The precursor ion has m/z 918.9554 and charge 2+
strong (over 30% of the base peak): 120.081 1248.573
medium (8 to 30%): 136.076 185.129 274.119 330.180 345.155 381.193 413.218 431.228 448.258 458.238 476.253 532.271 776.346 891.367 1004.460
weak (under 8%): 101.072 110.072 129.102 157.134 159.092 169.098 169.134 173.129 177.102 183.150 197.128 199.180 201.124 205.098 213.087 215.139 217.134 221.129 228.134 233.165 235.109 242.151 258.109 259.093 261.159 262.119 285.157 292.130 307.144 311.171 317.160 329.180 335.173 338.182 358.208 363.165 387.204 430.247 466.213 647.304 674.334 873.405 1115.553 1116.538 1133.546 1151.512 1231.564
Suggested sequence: IAGSFLPFLDEDRLED
Reliability: high
Competing matches: none
Molecular formula: C83H125N19O28
Calculated mass: 1835.8941 Da
Precursor error: +1.1 ppm
Explained intensity: 61%
Bond coverage: 11 of 15
Protein: Deoxynucleoside triphosphate triphosphohydrolase SAMHD1 (Samhd1, Q60710)
Location: 105-120
Species: Mus musculus
Measured neutral mass: 1835.896 Da
Matched peaks: y10 1248.573; immonium F 120.081; b5-H2O 458.238; y4 532.271; b2 185.129; a5 448.258; y6 776.346; y8 1004.460; y7 891.367; int(GSF-H2O) 274.119; b5 476.253; int(AGSF) 363.165; b4-H2O 311.171; int(FL-CO) 233.165; b3 242.151; a2 157.134; y9 1151.512; int(FL) 261.159; int(SF) 235.109; y10-NH3 1231.564; y5 647.304; b4 329.180; int(GSF) 292.130

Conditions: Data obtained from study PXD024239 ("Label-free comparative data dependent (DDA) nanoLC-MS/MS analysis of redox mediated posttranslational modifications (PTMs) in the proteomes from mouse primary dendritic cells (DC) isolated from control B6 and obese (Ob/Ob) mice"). Organism: Mus musculus. Proteins were subjected to digestion with trypsin. Recorded on Q Exactive HF.